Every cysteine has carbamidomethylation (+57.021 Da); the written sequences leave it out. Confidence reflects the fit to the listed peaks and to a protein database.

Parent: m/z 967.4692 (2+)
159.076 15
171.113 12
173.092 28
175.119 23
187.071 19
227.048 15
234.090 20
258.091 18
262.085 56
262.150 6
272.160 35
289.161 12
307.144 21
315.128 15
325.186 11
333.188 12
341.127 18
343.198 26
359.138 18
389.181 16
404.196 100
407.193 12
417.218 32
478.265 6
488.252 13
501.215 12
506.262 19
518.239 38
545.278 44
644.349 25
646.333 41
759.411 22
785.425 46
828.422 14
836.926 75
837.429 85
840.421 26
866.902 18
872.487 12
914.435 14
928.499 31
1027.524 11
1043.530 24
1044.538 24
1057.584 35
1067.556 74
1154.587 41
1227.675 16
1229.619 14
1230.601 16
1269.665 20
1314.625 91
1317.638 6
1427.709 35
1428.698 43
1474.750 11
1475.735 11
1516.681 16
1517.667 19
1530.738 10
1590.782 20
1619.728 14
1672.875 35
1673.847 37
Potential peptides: {"TCPTCSGLGQIIKNPCK": 0.99}
Mods: only the fixed ones
Calculated mass: 1932.9220 Da
Matched intensity: 35%
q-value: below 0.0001
Stretches of unproven order: T1-C2, C5-S6, G7-L8, G9-I11, C16-K17
Ion assignments: 234.090 -> a2, 262.085 -> b2, 307.144 -> y2, 341.127 -> b3-H2O, 359.138 -> b3, 404.196 -> y3, 501.215 -> y4-NH3, 518.239 -> y4, 646.333 -> y5, 759.411 -> y6, 828.422 -> y15-NH3^2+, 836.926 -> y15^2+, 837.429 -> y15^2+ M+1, 1057.584 -> y9, 1227.675 -> y11, 1474.750 -> y13, 1530.738 -> b14
Likely also present: TAVAYICSPANPQGAVASR (2+, m/z 966.98): 173.092 -> b2, 175.119 -> y1, 262.150 -> y2, 272.160 -> b3, 333.188 -> y3, 343.198 -> b4, 506.262 -> b5, 785.425 -> y8, 1067.556 -> y11, 1154.587 -> y12, 1314.625 -> y13, 1427.709 -> y14

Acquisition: Organisms in this study: Alteromonas macleodii and Ruegeria pomeroyi DSS-3. The sample was digested using trypsin. Run on Orbitrap Fusion.